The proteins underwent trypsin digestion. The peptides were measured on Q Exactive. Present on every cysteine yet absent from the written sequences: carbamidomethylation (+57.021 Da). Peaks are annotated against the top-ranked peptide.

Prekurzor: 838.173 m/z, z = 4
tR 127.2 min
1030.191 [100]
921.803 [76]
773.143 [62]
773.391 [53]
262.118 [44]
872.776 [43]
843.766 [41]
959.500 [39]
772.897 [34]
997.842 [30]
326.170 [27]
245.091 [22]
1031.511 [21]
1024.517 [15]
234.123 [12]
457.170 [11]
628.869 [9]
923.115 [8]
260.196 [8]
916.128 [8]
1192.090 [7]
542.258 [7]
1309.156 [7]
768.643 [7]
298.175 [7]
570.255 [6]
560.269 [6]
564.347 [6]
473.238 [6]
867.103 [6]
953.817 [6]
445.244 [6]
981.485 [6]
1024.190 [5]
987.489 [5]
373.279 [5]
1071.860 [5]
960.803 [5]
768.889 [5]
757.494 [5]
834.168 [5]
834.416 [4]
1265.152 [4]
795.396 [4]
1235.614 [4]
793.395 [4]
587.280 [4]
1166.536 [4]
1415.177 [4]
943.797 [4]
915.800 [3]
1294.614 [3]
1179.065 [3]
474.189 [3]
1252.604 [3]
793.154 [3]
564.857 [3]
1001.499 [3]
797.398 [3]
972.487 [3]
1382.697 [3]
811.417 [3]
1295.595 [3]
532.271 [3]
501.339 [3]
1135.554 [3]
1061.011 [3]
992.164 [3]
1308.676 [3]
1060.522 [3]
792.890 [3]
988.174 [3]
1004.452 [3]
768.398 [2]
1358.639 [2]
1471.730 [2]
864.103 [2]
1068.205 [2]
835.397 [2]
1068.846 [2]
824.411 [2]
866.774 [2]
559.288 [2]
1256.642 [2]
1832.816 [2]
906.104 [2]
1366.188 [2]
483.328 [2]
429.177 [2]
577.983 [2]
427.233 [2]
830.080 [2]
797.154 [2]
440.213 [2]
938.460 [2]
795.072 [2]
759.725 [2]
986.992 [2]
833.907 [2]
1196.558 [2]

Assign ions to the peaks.
1030.191 y(26)+++
921.803 y(23)+++
773.143 y(26)++++ isotope
773.391 y(26)++++ 2nd isotope
262.118 b(2)
872.776 y(22)+++
843.766 y(21)+++
959.500 y(24)+++
772.897 y(26)++++
997.842 y(25)+++
326.170 int. PDI
245.091 b(2)-NH3
234.123 a(2)
457.170 b(4)-NH3
628.869 y(10)++
260.196 y(2)
570.255 b(5)-NH3
560.269 int. PDIFS
564.347 y(9)++
473.238 int. PDIF
445.244 int. IFSP
373.279 y(3)
757.494 y(6)
1265.152 y(21)++
793.395 b(14)-H2O++
587.280 b(5)
474.189 b(4)
811.417 y(20)+++
501.339 y(4)
1308.676 y(22)++
1060.522 y(17)++
1068.205 y(27)+++
559.288 a(5)
1256.642 y(21)-NH3++
1832.816 b(16)-H2O
483.328 y(4)-H2O
440.213 int. NPDI
938.460 y(15)++
986.992 y(16)++
833.907 prec-NH3++++

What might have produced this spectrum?
FNPDIFSPGVRFPESCQDEVRDQKQLLK
Certainty: near certain